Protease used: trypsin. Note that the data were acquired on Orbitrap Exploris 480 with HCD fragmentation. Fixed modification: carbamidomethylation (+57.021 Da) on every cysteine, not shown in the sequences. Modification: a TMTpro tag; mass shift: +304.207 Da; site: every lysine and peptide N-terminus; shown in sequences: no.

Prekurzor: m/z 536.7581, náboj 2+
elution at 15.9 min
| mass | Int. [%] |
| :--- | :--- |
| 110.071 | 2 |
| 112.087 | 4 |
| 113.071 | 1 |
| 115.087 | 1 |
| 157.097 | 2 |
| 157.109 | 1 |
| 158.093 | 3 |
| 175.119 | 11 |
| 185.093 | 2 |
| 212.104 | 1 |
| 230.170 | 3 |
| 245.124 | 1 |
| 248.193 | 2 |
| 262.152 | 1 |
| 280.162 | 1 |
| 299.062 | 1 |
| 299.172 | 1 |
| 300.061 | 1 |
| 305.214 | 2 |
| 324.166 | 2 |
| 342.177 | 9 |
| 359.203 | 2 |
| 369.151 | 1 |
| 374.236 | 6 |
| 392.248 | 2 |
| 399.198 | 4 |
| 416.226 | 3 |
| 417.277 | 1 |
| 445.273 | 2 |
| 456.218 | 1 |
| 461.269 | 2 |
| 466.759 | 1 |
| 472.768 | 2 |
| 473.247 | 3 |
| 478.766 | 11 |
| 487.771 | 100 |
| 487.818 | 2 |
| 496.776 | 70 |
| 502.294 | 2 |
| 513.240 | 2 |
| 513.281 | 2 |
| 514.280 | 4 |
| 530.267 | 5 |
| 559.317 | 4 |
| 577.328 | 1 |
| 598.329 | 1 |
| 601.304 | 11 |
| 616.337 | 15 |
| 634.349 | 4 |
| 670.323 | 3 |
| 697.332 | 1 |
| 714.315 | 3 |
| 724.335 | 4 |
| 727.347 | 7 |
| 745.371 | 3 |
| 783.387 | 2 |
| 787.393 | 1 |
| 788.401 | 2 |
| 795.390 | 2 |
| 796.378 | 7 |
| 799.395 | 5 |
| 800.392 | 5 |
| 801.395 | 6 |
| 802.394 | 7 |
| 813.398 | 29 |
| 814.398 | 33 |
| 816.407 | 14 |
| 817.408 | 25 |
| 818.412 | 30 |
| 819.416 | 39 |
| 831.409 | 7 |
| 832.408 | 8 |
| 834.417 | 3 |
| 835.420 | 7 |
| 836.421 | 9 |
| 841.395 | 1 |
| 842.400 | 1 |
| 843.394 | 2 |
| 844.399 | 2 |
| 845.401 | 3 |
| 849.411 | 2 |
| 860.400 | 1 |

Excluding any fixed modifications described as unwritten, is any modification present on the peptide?
Yes - phosphorylation on S1.

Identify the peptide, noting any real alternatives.
S(ph)AGGGPSR
Confidence: 99%

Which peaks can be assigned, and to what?
112.087: R-NH3 immonium, 157.109: y1-H2O, 158.093: y1-NH3, 175.119: y1, 212.104: internal GGP, 245.124: y2-NH3, 262.152: y2, 305.214: intact tag, 342.177: y3-NH3, 359.203: y3, 399.198: y4-NH3, 416.226: y4, 445.273: b2-H3PO4, 456.218: y5-NH3, 473.247: y5, 487.771: precursor-H3PO4²⁺, 502.294: b3-H3PO4, 513.240: y6-NH3, 530.267: y6, 559.317: b4-H3PO4, 601.304: y7, 616.337: b5-H3PO4, 714.315: b5

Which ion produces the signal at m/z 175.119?
m/z 175.119: y1, the last residue (R), charge 1+.